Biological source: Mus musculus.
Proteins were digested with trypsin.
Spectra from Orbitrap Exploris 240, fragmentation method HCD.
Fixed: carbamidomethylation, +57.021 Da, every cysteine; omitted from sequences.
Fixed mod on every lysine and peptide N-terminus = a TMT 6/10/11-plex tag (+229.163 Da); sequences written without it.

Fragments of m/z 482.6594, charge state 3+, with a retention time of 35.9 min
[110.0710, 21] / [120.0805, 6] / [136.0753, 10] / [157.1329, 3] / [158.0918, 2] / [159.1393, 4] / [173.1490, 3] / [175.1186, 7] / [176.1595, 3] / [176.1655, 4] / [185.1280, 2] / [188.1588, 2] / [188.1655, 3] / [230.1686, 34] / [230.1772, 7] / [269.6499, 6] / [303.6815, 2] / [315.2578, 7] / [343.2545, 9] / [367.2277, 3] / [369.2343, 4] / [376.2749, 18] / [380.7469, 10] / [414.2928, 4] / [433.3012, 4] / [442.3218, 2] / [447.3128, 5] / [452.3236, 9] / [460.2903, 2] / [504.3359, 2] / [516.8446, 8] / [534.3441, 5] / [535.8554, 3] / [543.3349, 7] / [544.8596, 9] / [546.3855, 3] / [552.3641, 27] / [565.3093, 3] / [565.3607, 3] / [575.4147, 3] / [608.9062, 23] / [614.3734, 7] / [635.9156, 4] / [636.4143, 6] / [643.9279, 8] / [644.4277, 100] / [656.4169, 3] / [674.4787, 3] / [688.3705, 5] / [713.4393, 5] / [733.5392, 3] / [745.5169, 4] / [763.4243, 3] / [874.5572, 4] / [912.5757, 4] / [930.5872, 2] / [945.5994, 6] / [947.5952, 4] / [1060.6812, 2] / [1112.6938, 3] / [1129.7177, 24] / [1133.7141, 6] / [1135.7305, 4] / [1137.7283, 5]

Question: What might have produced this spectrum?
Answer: IAEAVKK
Match confidence: high

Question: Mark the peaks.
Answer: 230.1686 [intact tag] | 315.2578 [a1] | 343.2545 [b1] | 376.2749 [y1] | 414.2928 [b2] | 452.3236 [y4^2+] | 516.8446 [y5^2+] | 535.8554 [b6^2+] | 543.3349 [b3] | 552.3641 [y6^2+] | 614.3734 [b4] | 713.4393 [b5] | 733.5392 [y2]

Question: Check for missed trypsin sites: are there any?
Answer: 1 altogether: after K6.

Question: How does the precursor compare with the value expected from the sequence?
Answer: Expected m/z 482.6601; deviation -1.5 ppm.